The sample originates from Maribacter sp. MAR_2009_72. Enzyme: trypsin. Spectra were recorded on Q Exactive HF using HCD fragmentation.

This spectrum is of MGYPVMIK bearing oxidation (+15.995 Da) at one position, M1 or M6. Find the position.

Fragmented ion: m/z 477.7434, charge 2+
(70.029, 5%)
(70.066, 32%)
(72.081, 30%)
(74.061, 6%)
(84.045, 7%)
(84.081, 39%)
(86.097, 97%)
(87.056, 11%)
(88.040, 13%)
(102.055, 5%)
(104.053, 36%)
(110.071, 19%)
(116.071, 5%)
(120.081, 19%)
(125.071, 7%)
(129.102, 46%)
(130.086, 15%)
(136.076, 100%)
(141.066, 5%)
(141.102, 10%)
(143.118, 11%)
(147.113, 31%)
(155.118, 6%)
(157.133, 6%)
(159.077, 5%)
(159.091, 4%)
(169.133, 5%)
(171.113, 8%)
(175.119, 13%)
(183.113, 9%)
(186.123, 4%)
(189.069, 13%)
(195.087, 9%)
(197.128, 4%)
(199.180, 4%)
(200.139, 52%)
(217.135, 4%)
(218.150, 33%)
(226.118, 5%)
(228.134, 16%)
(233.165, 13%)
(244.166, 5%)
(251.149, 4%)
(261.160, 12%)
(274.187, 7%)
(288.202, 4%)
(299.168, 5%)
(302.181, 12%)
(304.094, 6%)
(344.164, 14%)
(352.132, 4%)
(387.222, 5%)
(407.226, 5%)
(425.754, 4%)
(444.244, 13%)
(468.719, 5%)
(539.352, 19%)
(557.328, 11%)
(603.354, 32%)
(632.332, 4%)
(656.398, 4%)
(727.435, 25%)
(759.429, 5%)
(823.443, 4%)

So it is M6: MGYPVM(ox)IK. The modification must be on M6, not on M1, to fit b2 at 189.069, y5²⁺ at 302.181 and y5 at 603.354.

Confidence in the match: high, 99%
Marked peaks: 70.07 (imm(P)) | 72.08 (imm(V)) | 84.08 (imm(K-NH3)) | 86.10 (imm(L/I)) | 104.05 (imm(M)) | 129.10 (y1-H2O) | 130.09 (y1-NH3) | 136.08 (imm(Y)) | 147.11 (y1) | 169.13 (internal PV-CO) | 189.07 (b2) | 197.13 (internal PV) | 302.18 (y5²⁺) | 344.16 (internal PVM(ox)) | 352.13 (b3) | 539.35 (y5-CH4SO) | 603.35 (y5) | 823.44 (y7)